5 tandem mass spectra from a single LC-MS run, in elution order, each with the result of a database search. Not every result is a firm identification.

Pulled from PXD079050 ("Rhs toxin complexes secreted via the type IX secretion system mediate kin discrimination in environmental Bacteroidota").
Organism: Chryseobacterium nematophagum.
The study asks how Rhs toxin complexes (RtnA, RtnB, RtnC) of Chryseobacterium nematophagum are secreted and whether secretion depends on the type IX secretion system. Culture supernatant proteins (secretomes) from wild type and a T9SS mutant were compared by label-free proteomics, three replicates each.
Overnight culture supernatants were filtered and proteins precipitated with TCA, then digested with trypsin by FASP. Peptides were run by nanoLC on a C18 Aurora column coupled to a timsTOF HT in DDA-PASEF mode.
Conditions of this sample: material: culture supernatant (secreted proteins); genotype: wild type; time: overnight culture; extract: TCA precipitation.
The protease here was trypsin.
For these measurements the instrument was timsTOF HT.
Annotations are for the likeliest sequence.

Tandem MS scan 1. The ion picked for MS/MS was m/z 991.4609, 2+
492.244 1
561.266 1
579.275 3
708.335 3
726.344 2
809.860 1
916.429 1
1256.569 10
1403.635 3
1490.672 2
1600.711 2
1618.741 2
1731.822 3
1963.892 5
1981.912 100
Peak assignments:
916.429 → y9
1256.569 → y12 +PNQ(+0.98)
1403.635 → y13 +F
1490.672 → y14 +S
1618.741 → y15 +Q
809.860 → y15(2+)
1731.822 → y16 +I
492.244 → b4
579.275 → b5 +S
726.344 → b6 +F
1600.711 → y15-H2O
561.266 → b5-H2O
708.335 → b6-H2O
1981.912 → prec
Possible sequences: {"SYIQSFPNQ(+0.98)GHTMNASAK": "50%", "SYIQSFPN(+0.98)QGHTMNASAK": "35%", "something unlisted": "15%"}
Localization is not certain.
Taxon: Chryseobacterium nematophagum

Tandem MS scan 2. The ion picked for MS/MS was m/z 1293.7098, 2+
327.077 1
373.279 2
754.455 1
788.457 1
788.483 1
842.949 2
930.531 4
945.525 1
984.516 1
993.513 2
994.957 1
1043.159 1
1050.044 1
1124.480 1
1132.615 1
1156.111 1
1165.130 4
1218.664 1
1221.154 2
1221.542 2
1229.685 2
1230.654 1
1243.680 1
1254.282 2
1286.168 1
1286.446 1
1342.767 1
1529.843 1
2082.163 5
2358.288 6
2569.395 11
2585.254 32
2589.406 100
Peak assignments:
373.279 → y3 +ILK
788.457 → y7
1243.680 → y11
1342.767 → y12 +V
2082.163 → y19
2358.288 → y21 +IY
930.531 → b8
984.516 → y18-NH3(2+)
Possible sequences: {"LDIYPTKVEGQVINVEGN(+0.98)DKILK": "75%", "LDIYPTKVEGQVIN(+0.98)VEGNDKILK": "5%", "something unlisted": "20%"}
Localization is not certain.

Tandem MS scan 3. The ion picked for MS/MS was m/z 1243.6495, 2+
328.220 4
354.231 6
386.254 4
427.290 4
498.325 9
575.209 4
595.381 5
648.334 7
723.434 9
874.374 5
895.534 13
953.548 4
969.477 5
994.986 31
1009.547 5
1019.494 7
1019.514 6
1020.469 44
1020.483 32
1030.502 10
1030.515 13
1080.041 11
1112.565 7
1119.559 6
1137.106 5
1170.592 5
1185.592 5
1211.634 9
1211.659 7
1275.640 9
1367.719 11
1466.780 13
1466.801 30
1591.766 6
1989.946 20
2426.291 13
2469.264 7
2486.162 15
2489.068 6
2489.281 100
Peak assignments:
648.334 → y5
1020.483 → y8 +PM(+15.99)Q
1119.559 → y9 +V
1275.640 → y11 +GV
1591.766 → y14 +GC(+57.02)V
994.986 → y18(2+)
1030.502 → y19(2+) +A
1080.041 → y20(2+) +V
328.220 → b3 +TLI
427.290 → b4 +V
498.325 → b5 +A
595.381 → b6 +P
723.434 → b7 +Q
895.534 → b9 +TA
1112.565 → b11 +GC(+57.02)
1211.634 → b12 +V
1367.719 → b14 +GV
1466.801 → b15 +V
Possible sequences: {"TLIVAPQTAGC(+57.02)VGVVPM(+15.99)QC(+57.02)LQ(+0.98)VK": "85%", "TLIVAPQTAGC(+57.02)VGVVPM(+15.99)Q(+0.98)C(+57.02)LQVK": "5%"}
Localization is not certain.
Formula: C107H184N28O33S3 | Mass error: +4.1 ppm | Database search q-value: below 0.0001 | Taxon: Chryseobacterium nematophagum

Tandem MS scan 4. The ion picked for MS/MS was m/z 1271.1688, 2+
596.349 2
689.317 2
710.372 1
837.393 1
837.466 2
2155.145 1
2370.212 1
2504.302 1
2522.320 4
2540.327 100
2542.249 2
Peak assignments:
710.372 → y6
2155.145 → y19
2370.212 → y21 +NT
689.317 → b7
2540.327 → prec
Possible sequences: {"AVNTSTDFVIQLDNAIKN(+0.98)SYVVK picked at isotope +1": "60%", "something unlisted": "40%"}

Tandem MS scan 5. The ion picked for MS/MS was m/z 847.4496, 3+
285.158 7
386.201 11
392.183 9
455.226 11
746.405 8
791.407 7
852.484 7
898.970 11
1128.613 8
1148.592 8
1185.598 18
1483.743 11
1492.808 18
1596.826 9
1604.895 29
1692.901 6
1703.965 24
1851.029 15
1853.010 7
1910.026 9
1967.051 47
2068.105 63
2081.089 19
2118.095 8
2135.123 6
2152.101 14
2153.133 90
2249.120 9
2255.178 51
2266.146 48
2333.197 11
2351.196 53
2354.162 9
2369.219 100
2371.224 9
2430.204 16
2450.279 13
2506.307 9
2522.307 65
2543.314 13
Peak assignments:
1492.808 → y13
1967.051 → y17
2068.105 → y18 +T
1128.613 → y20(2+) +TS
1185.598 → y21(2+) +N
285.158 → b3 +AVN
386.201 → b4 +T
455.226 → b5-H2O
Possible sequences: {"AVNTSTDFVIQ(+0.98)LDNAIKNSYVVK": "25%", "AVNTSTDFVIQLDNAIKN(+0.98)SYVVK": "15%", "AVNTSTDFVIQLDN(+0.98)AIKNSYVVK": "15%", "AVNTSTDFVIQLDNAIKNSYVVK picked at isotope +1": "5%", "something unlisted": "40%"}